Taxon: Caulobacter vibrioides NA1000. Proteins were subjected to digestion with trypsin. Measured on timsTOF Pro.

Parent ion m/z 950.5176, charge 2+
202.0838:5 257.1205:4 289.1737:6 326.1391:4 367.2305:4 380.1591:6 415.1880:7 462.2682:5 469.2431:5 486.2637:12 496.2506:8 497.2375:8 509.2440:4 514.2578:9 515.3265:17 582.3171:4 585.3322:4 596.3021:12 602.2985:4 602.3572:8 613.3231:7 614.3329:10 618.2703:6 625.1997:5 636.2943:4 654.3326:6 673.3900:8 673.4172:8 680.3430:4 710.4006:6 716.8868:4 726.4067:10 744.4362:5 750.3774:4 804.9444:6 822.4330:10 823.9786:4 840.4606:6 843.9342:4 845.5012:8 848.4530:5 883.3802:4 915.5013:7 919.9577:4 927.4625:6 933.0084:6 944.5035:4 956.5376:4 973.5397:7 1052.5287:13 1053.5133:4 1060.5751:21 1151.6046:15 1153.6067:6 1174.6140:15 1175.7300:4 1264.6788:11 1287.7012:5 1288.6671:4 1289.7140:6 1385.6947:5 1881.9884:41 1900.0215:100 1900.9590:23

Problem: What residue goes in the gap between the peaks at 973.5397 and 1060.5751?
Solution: The step is 87.0354; serine (S) has residue mass 87.0320 and matches it.

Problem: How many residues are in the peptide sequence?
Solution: Peptide length = 20 residues.

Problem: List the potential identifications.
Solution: ANATGVVLNSGATAASILNR
Match probability: 99%

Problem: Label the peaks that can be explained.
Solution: 257.1205 -> b(3) | 415.1880 -> b(5) | 486.2637 -> a(6) | 496.2506 -> b(6)-H2O | 497.2375 -> b(6)-NH3 | 514.2578 -> b(6) | 515.3265 -> y(4) | 585.3322 -> y(5)-NH3 | 596.3021 -> b(7)-NH3 | 602.3572 -> y(5) | 613.3231 -> b(7) | 673.3900 -> y(6) | 726.4067 -> b(8) | 744.4362 -> y(7) | 822.4330 -> b(9)-H2O | 840.4606 -> b(9) | 973.5397 -> y(10) | 1060.5751 -> y(11) | 1174.6140 -> y(12) | 1287.7012 -> y(13) | 1385.6947 -> b(16) | 1900.0215 -> parent

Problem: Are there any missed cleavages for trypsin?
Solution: No site was missed.

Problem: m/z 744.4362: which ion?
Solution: m/z 744.4362 is labelled y(7), which refers to the last 7 residues (AASILNR), charge 1+.